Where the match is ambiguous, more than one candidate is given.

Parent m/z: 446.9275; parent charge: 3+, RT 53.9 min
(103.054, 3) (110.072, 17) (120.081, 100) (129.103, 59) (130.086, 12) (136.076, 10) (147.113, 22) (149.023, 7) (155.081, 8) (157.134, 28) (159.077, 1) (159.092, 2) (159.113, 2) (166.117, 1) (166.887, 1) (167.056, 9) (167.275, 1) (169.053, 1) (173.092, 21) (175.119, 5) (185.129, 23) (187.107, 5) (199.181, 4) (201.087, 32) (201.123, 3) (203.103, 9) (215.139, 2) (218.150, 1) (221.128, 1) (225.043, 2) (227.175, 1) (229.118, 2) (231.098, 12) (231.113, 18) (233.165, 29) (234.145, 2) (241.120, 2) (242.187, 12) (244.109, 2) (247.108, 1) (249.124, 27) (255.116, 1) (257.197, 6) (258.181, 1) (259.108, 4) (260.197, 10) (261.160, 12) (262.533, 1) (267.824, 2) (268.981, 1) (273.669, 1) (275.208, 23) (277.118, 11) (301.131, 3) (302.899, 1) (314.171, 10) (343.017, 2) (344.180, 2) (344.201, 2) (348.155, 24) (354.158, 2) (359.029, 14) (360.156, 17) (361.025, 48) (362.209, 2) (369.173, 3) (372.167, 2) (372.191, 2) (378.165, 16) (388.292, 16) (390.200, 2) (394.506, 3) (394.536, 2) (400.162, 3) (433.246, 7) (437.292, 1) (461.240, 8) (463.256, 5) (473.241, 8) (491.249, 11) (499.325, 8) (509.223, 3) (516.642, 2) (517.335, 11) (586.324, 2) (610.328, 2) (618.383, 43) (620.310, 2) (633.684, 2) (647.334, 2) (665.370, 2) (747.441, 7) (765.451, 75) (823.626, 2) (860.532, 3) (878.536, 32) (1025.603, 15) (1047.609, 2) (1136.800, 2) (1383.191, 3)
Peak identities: y1 +K (147.113), y2 +K (275.208), y3 +I (388.292), y4 +E (517.335), y5 +T (618.383), y6 +F (765.451), y7 +I (878.536), y8 +F (1025.603), b2 +IA (185.129), b3 +E (314.171), b4 +F (461.240), y1-H2O (129.103), y1-NH3 (130.086), y2-H2O (257.197), y2-NH3 (258.181), y4-H2O (499.325), y6-H2O (747.441), y7-H2O (860.532), a2 (157.134), a4 (433.246), AE-CO internal (173.092), AE internal (201.087), TE-CO internal (203.103), FT-CO internal (221.128), TE internal (231.098), FT-H2O internal (231.113), FI-CO internal (233.165), IK internal (242.187), FT internal (249.124), EF-H2O internal (259.108), FI internal (261.160), EF internal (277.118), TEI internal (344.180), AEF internal (348.155), FTE-H2O internal (360.156), IFT internal (362.209), EFI-H2O internal (372.191), FTE internal (378.165), EFI internal (390.200), IFTE internal (491.249), imm. F (120.081)
Sequences that fit:
1. IAEFIFTEIKK (confident, 99%)
PTMs: none
Calculated monoisotopic mass: 1337.7595 Da
Error: +0.9 ppm
Backbone bonds with an ion: 9 of 10
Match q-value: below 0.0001
Source protein: 6-carboxy-5,6,7,8-tetrahydropterin synthase (queD, A0A0B7GTC4)
Position in protein: 85-95
Precursor neutral mass: 1337.761 Da
Residues whose order the peaks leave open: I1-A2

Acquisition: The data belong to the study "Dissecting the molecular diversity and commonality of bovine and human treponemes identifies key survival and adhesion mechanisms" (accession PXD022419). Sample conditions: organism: Treponema phagedenis; material: cell pellet. The proteins were cleaved with trypsin. The experiment used Q Exactive as its mass spectrometer.